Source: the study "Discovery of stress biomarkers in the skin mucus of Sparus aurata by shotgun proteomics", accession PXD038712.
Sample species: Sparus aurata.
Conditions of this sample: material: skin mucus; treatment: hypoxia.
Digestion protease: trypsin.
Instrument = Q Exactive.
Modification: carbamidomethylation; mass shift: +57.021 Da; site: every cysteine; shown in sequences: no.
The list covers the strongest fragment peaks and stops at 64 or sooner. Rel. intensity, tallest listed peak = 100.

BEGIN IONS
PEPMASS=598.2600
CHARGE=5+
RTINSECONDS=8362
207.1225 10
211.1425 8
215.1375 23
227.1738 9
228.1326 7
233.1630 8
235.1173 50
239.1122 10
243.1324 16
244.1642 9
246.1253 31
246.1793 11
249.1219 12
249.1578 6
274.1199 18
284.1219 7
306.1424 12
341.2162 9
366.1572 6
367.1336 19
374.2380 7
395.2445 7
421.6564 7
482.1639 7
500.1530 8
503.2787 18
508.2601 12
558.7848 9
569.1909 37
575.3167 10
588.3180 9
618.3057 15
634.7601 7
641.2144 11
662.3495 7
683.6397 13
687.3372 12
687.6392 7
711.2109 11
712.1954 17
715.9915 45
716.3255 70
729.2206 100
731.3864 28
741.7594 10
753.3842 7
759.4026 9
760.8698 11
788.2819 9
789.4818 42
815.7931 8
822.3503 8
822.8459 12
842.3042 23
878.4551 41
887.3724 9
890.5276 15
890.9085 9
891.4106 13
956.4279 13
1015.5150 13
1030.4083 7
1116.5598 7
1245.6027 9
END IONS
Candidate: LCSDHNDPHMCDFIETHFLDEQVK, 0.99
Modified residues: only the fixed ones
Formula: C127H187N35O43S3
Theoretical neutral mass: 2986.2684 Da
Error: -1.6 ppm
Intensity explained: 47%
Bonds covered: 15 of 23
Source protein: Ferritin (fth1a, A0A671TR55)
Position in protein: 117-140
Measured neutral mass: 2986.264 Da
Residues whose order the peaks leave open: L1-C2, S3-D7, C11-D12, F13-I14, V23-K24
Assignments:
m/z 246.1253: a2
m/z 246.1793: y2
m/z 274.1199: b2
m/z 366.1572: internal-PHM
m/z 367.1336: internal-DHN
m/z 374.2380: y3
m/z 421.6564: b7++
m/z 500.1530: internal-CSDH
m/z 503.2787: y4
m/z 508.2601: y8++
m/z 558.7848: y9++
m/z 618.3057: y5
m/z 641.2144: internal-PHMCD
m/z 683.6397: y16+++
m/z 715.9915: y17+++
m/z 716.3255: y17+++ isotope
m/z 731.3864: y6
m/z 741.7594: b12++
m/z 753.3842: y12++
m/z 788.2819: internal-PHMCDF
m/z 842.3042: b7
m/z 878.4551: y7
m/z 890.9085: y14++
m/z 891.4106: y14++ isotope
m/z 956.4279: y15++
m/z 1015.5150: y8
m/z 1116.5598: y9
m/z 1245.6027: y10